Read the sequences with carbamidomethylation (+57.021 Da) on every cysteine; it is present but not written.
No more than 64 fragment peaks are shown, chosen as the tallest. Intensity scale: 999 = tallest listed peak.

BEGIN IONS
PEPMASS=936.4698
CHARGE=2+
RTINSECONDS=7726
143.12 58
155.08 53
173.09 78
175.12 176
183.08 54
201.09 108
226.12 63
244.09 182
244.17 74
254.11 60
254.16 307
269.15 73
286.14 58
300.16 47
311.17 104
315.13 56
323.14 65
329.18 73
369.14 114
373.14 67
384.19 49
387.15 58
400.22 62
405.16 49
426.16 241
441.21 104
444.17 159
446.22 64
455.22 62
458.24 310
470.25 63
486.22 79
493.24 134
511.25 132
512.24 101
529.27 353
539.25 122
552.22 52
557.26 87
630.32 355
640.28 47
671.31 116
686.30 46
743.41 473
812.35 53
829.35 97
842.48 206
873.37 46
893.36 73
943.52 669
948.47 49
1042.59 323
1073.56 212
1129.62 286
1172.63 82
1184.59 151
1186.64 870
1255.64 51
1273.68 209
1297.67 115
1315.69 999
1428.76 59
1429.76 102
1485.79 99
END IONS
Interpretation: EAADGIEGSVTVLTAGPER
Confidence in the match: firm
Could also be: none found
PTMs: none; Calculated monoisotopic mass: 1870.9272 Da; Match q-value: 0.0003; Source protein: Electron transfer flavoprotein subunit beta (etfB, P9WNG7); Organism: Mycobacterium tuberculosis; Residues whose order the peaks leave open: E1-A2, A3-D4, G16-E18
Fragment assignments: 175.12 y1+ | 458.24 y4+ | 529.27 y5+ | 630.32 y6+ | 743.41 y7+ | 842.48 y8+ | 943.52 y9+ | 1042.59 y10+ | 1129.62 y11+ | 1186.64 y12+ | 1315.69 y13+ | 1428.76 y14+ | 1485.79 y15+ | 201.09 b2+ | 387.15 b4+ | 444.17 b5+ | 557.26 b6+ | 686.30 b7+ | 384.19 y3-NH3+ | 441.21 y4-NH3+ | 512.24 y5-NH3+ | 1297.67 y13-H2O+ | 183.08 b2-H2O+ | 254.11 b3-H2O+ | 369.14 b4-H2O+ | 426.16 b5-H2O+ | 539.25 b6-H2O+ | 173.09 a2+ | 155.08 GP internal | 226.12 AGP internal | 244.09 ADG internal | 286.14 DGI internal | 300.16 GIE internal | 315.13 AADG internal
Likely also present: IANGSGVTVSEVNQLVER (2+), giving 1073.56 y9+ | 1172.63 y10+ | 1273.68 y11+ | 1429.76 y13+

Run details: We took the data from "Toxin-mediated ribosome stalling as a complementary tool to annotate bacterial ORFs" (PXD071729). This sample is of Mycobacterium tuberculosis H37Rv origin. Cleavage enzyme: trypsin. Tandem mass spectra were obtained on Orbitrap Eclipse.